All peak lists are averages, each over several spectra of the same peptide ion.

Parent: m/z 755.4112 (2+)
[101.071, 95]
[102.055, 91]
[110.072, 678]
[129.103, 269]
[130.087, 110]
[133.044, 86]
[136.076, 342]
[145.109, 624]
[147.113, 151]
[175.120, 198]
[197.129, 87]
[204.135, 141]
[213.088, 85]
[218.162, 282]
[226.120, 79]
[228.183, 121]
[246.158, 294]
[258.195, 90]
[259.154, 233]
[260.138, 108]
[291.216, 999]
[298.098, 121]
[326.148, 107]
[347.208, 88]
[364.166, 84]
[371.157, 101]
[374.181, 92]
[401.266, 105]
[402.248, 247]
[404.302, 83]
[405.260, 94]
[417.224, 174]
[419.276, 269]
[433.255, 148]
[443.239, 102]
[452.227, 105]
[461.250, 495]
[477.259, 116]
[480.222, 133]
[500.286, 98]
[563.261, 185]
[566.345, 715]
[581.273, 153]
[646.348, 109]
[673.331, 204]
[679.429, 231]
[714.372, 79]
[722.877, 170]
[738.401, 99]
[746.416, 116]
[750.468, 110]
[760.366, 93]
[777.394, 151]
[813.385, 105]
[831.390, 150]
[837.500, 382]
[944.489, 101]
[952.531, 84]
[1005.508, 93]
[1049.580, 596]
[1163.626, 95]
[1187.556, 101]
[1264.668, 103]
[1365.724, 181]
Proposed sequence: (itraq4)-TTNPDSAIFQK(itraq4) (0.99)
Modifications: an iTRAQ 4-plex tag on the N-terminus and an iTRAQ 4-plex tag on K11
Formula: C61[13C]6H108N16[15N]2O21
Calculated monoisotopic mass: 1508.8078 Da
Matched intensity: 56%
Explained peaks: y1 291.216 | y3 566.345 | intact tag 145.109 | y8 1049.580 | b3 461.250 | y6 837.500 | b1 246.158 | a1 218.162 | y2 419.276 | y2-NH3 402.248 | y4 679.429 | b5 673.331 | a3 433.255 | precursor-H2O++ 746.416 | y5 750.468 | b7-H2O 813.385 | y2-H2O 401.266 | y10 1264.668 | b3-H2O 443.239 | internal PDSA 371.157 | b8 944.489 | y9 1163.626 | imm Q 101.071 | b6 760.366 | b2 347.208 | internal PD 213.088 | y7 952.531

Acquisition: The sample was obtained from Plasmodium falciparum. Ion dissociation was performed by HCD.